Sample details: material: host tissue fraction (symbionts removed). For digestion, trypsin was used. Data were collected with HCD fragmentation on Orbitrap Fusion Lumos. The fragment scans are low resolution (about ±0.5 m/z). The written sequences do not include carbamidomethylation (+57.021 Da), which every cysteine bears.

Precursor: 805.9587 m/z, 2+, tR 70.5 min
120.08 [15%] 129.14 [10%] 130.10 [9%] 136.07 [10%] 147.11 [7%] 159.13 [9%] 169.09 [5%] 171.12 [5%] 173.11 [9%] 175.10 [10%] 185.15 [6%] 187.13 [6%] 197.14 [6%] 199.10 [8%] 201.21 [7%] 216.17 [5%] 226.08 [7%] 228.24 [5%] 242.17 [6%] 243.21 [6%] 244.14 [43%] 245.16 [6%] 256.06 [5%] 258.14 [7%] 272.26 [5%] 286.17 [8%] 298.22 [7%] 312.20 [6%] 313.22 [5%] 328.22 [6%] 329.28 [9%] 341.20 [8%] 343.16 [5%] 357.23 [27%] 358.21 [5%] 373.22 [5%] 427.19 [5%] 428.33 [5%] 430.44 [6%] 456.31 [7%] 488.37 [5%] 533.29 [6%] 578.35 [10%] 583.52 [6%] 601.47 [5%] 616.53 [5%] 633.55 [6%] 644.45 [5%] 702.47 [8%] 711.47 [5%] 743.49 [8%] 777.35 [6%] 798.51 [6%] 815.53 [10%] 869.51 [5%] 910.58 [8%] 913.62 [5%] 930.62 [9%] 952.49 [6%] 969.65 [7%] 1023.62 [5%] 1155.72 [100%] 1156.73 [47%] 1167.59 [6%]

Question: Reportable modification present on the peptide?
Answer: None to report.

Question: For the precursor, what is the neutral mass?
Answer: 1609.903 Da = 2 × (m/z − 1.00728).

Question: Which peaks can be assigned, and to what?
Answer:
- y1, 175.10
- y4, 488.37
- y5, 601.47
- y6, 702.47
- y7, 815.53
- y8, 930.62
- y10, 1155.72
- y10++, 578.35
- b2, 173.11
- b3, 244.14
- b4, 357.23
- b5, 456.31
- y5-H2O, 583.52
- y7-NH3, 798.51
- y8-NH3, 913.62
- b3-H2O, 226.08
- a3, 216.17
- a4, 329.28
- a5, 428.33
- b4 13C, 358.21
- y10 13C, 1156.73

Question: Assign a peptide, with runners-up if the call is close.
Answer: DGALVPQDITISLLR, probability 99%

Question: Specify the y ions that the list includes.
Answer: y1, y4, y5, y6, y7, y8 and y10.